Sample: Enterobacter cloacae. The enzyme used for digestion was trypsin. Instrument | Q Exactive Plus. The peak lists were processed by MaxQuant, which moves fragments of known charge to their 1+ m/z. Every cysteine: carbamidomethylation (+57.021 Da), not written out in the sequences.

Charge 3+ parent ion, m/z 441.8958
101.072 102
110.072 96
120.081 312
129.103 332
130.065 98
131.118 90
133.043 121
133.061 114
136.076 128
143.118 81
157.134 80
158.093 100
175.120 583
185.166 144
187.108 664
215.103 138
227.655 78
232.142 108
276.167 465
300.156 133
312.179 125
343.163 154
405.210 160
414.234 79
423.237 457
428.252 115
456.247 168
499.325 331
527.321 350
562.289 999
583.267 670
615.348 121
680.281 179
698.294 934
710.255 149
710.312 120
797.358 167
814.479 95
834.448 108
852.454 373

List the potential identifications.
VKDAIVDCFTR
Estimated confidence: 99%

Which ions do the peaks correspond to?
120.081: imm(F), 133.043: imm(C(cam)), 158.093: y1-NH3, 175.120: y1, 187.108: internal-VD-CO, 215.103: internal-VD, 276.167: y2, 300.156: internal-DAI, 414.234: b4, 423.237: y3, 428.252: internal-KDAI, 499.325: a5, 527.321: b5, 583.267: y4, 680.281: y5-H2O, 698.294: y5, 797.358: y6

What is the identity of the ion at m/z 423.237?
It is y3 at m/z 423.237: the last 3 residues (FTR), charge 1+.

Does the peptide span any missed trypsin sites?
Cleavage did not occur after K2; the total is 1.

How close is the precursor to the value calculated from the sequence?
That is an error of +0.2 ppm, since the calculated m/z is 441.8957.